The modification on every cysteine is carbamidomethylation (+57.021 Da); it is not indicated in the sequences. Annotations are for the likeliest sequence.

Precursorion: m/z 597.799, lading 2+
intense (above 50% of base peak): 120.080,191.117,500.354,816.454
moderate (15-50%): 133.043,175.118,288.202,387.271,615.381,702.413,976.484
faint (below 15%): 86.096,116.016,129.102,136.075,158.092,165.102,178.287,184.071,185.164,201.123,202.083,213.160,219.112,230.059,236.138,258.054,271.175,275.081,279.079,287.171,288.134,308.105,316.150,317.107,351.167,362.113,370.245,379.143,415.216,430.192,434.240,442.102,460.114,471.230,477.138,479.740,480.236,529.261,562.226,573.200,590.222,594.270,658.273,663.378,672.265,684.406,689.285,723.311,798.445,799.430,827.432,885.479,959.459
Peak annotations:
m/z 175.118: y_1
m/z 288.202: y_2
m/z 387.271: y_3
m/z 500.354: y_4
m/z 615.381: y_5
m/z 702.413: y_6
m/z 816.454: y_7
m/z 976.484: y_8
m/z 219.112: b_2
m/z 379.143: b_3
m/z 158.092: y_1-17
m/z 271.175: y_2-17
m/z 370.245: y_3-17
m/z 684.406: y_6-18
m/z 798.445: y_7-18
m/z 799.430: y_7-17
m/z 959.459: y_8-17
m/z 479.740: y_8-18^2
m/z 480.236: y_8-17^2
m/z 191.117: a_2
m/z 184.071: internal NS-18
m/z 185.164: internal LV-28
m/z 202.083: internal NS
m/z 213.160: internal LV
m/z 275.081: internal CN
m/z 308.105: internal FC
m/z 316.150: internal SDL
m/z 317.107: internal NSD
m/z 362.113: internal CNS
m/z 415.216: internal SDLV
m/z 430.192: internal NSDL
m/z 477.138: internal CNSD
m/z 86.096: imm L/I
m/z 120.080: imm F
m/z 133.043: imm C(cam)
Peptide candidates:
  AFCNSDLVIR | 0.85
  AFCNSDIVIR | 0.10
Elemental formula: C51H83N15O16S
Theoretical neutral mass: 1193.5863 Da
Explained intensity: 84%
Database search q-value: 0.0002
Stretches of unproven order: A1-F2

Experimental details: Derived from Homo sapiens. Cleavage enzyme: trypsin. The peptide ions were fragmented by HCD; the mass spectrometer was Thermo Orbitrap Fusion Lumos Tribrid.